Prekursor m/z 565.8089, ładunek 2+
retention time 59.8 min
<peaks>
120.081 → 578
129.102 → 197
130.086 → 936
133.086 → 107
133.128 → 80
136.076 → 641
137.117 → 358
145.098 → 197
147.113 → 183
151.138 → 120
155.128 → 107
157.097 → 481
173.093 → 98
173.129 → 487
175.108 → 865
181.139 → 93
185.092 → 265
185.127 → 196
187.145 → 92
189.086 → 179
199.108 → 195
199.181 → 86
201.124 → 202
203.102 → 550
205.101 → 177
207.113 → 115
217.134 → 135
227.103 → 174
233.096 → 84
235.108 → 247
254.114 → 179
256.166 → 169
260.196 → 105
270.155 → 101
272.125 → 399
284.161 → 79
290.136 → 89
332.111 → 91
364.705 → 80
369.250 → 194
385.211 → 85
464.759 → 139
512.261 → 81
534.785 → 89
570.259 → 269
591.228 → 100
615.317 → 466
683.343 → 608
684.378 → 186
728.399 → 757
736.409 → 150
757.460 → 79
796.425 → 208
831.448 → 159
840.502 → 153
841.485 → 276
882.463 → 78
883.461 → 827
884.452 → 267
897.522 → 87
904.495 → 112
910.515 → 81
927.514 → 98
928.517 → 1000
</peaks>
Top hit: TTPFMGIIDK[Label:13C(6)15N(2)]
Posterior probability: 0.90
Formula: C45[13C]6H83N9[15N]2O15S | Calculated mass: 1129.5933 Da | Bonds covered: 5 of 9 | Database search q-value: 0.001 | Protein: Protein TANC2 (TANC2, Q9HCD6) | Location: 1842-1851 | Order not fixed by the main ion series: M5-I8
Marked peaks: 155.128 y_1 +K[Label:13C(6)15N(2)]; 270.155 y_2 +D; 684.378 y_6; 831.448 y_7 +F; 928.517 y_8 +P; 464.759 y_8++; 203.102 b_2 +TT; 137.117 y_1-H2O; 185.092 b_2-H2O; 175.108 a_2; 120.081 immonium F

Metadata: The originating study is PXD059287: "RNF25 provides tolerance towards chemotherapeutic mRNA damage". The origin of the sample is Homo sapiens. Recorded for this sample: strain: HAP1; material: cells; dose: 5 µM; time: 4 hours; extract: diGly (ubiquitin remnant) peptide enrichment. The digest was prepared with trypsin. MS instrument: Q Exactive Plus | fragmentation: HCD.